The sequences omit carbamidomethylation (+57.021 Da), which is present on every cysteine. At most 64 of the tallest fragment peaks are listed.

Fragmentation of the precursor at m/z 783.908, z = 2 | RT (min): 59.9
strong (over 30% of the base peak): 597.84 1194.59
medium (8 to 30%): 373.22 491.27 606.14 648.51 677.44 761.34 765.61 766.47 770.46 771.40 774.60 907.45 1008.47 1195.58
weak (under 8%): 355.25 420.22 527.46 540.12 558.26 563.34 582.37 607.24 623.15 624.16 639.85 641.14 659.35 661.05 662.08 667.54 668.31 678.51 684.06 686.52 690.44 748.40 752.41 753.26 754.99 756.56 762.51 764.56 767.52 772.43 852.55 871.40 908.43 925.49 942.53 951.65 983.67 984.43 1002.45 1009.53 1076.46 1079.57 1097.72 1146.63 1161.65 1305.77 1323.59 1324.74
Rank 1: SLATPPTEPNSEVPK (very strong)
Modifications: none
Chemical formula: C68H111N17O25
Calculated mass: 1565.7937 Da
Matched intensity: 47%
Precursor neutral mass: 1565.801 Da
Residues the ladder does not order: S1-A3, P5-E8, P9-N10, S11-V13, P14-K15
What each peak is:
b4-H2O 355.25
b4 373.22
y11^2 597.84
y12^2 648.51
y7-H2O 752.41
y7 770.46
prec-H2O^2 774.60
b10 1008.47
b10 M+1 1009.53
y10-H2O 1079.57
y11 1194.59
y11 M+1 1195.58
b13 1323.59
b13 M+1 1324.74

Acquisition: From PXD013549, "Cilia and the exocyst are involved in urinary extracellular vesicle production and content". Species: Canis lupus familiaris. The sample: strain: MDCK; material: extracellular vesicles from conditioned medium; medium: MEM with 5% exosome-depleted FBS; extract: ultracentrifugation pellet, tryptic digest. Cleaved with trypsin. Run on LTQ Orbitrap Elite. Fragment m/z values are accurate only to about 0.5.